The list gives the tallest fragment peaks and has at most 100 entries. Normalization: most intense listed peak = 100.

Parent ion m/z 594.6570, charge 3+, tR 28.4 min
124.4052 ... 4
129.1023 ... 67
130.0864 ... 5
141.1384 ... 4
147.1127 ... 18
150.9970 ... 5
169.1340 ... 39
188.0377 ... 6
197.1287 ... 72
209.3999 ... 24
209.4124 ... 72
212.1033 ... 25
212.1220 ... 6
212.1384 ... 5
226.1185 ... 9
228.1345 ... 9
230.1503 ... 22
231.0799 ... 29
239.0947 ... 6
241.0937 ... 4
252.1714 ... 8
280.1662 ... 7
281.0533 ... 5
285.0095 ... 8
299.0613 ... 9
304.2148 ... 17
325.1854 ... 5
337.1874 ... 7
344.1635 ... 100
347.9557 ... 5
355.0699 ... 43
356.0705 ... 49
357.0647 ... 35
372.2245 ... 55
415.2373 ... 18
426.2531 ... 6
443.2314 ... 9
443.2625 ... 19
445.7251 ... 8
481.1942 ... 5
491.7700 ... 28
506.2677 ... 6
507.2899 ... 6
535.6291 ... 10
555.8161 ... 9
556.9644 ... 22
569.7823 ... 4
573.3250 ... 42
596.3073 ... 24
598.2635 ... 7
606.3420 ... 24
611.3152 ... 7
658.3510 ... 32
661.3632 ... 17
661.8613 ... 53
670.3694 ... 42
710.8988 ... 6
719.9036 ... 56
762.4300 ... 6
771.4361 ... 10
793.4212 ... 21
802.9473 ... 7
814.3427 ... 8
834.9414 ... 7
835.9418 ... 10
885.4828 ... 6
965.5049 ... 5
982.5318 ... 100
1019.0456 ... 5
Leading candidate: (+26.02)-LGM(+15.99)VQTKPNLSQAPQK, probability 80%
Observed mass: 1780.949 Da
Annotated peaks: y1-H2O = 129.10; y1-NH3 = 130.09; y1 = 147.11; a2 = 169.13; b2 = 197.13; internal-PN = 212.10; internal-TK-H2O = 212.14; internal-PQ = 226.12; internal-VQ = 228.13; internal-TK = 230.15; b3-CH4SO = 280.17; internal-PNL = 325.19; b3 = 344.16; y3 = 372.22; a4 = 415.24; b4 = 443.23; y4 = 443.26; y9²⁺ = 491.77; b9²⁺ = 506.27; b5-CH4SO = 507.29; y10²⁺ = 555.82; precursor-CH4SO³⁺ = 573.33; y11²⁺ = 606.34; internal-PNLSQA = 611.32; y6 = 658.35; y12-NH3²⁺ = 661.86; y12²⁺ = 670.37; y13-H2O²⁺ = 710.90; y13²⁺ = 719.90; y7 = 771.44; y14²⁺ = 793.42; y8 = 885.48; y9-NH3 = 965.50; y9 = 982.53

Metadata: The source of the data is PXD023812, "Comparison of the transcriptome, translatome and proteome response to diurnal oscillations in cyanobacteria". Derived from Synechocystis sp. PCC 6803 substr. GT-I. The peptides result from digestion with trypsin. Peptides were fragmented with HCD and the spectra were recorded on Q Exactive HF.